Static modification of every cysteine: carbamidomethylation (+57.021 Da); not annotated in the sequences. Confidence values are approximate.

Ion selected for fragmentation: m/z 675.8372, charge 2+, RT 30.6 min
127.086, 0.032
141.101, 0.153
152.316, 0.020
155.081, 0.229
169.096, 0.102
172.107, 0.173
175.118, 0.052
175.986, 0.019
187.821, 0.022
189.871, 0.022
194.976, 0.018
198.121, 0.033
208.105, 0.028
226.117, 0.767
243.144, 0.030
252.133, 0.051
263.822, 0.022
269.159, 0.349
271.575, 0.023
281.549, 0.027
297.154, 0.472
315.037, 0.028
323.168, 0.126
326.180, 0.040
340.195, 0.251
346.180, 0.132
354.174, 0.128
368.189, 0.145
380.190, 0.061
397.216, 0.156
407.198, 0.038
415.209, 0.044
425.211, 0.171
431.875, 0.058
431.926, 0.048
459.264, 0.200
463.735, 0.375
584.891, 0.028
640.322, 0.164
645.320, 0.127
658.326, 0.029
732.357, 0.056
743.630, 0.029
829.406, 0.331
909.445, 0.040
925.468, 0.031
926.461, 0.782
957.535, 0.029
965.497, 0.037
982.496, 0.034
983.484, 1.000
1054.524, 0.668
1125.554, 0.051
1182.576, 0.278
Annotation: 175.12 = y1, 346.18 = y3, 459.26 = y4, 645.32 = y6, 732.36 = y7, 829.41 = y8, 415.21 = y8^2, 926.46 = y9, 463.74 = y9^2, 983.48 = y10, 1054.52 = y11, 1125.55 = y12, 1182.58 = y13, 640.32 = y14^2, 169.10 = b2, 226.12 = b3, 297.15 = b4, 368.19 = b5, 425.21 = b6, 909.45 = y9-NH3, 208.11 = b3-H2O, 407.20 = b6-H2O, 141.10 = a2, 198.12 = a3, 269.16 = a4, 340.20 = a5, 397.22 = a6, 127.09 = internal PG-CO, 155.08 = internal PG, 252.13 = internal GPP, 323.17 = internal AGPP, 354.17 = internal PGAAG
Proposed peptides:
#1 APGAAGPPSGQ[Deamidated]IGNR	0.99
Chemical formula: C56H91N19O20 | Calculated mass: 1349.6688 Da | Share of listed intensity explained: 90% | Species: Homo sapiens

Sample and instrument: In terms of species, the sample is from Homo sapiens. Digested with trypsin. Tandem mass spectra were obtained by HCD.